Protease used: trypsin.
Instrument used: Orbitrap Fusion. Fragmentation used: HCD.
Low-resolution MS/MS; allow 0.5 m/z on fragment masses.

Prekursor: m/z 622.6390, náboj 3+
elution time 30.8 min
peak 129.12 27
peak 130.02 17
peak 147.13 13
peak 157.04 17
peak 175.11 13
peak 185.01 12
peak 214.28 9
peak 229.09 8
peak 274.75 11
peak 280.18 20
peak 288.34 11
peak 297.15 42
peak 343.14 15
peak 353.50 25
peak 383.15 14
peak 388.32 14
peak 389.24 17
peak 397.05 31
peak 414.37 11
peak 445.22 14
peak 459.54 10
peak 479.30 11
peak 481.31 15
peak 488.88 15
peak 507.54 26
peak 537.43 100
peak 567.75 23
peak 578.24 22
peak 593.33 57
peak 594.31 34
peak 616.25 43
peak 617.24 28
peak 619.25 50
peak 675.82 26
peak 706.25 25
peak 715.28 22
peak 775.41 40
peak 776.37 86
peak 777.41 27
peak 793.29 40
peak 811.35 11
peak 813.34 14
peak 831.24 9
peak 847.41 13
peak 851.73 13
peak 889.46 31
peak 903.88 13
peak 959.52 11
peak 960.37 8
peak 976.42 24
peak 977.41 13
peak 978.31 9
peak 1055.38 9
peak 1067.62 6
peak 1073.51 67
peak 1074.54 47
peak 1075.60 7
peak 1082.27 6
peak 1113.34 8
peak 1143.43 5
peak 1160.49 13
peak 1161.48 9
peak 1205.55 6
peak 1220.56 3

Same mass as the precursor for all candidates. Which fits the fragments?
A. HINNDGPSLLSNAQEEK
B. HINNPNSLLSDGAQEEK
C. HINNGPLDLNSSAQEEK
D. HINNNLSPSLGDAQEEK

Choice D (HINNNLSPSLGDAQEEK). b and y ions with a match: 5 for A, 10 for B, 4 for C and 17 for D.

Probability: 99%
Fragment ions: {"y1 +K": 147.13, "y7": 776.37, "y8 +L": 889.46, "y8²⁺": 445.22, "y9 +S": 976.42, "y9²⁺": 488.88, "y10 +P": 1073.51, "y10²⁺": 537.43, "y11 +S": 1160.49, "b4": 479.30, "b5 +N": 593.33, "b5²⁺": 297.15, "b6 +L": 706.25, "b7 +S": 793.29, "b7²⁺": 397.05, "y1-H2O": 129.12, "y11-NH3": 1143.43, "b7-H2O": 775.41, "y7 M+1": 777.41, "y10 M+1": 1074.54, "y11 M+1": 1161.48}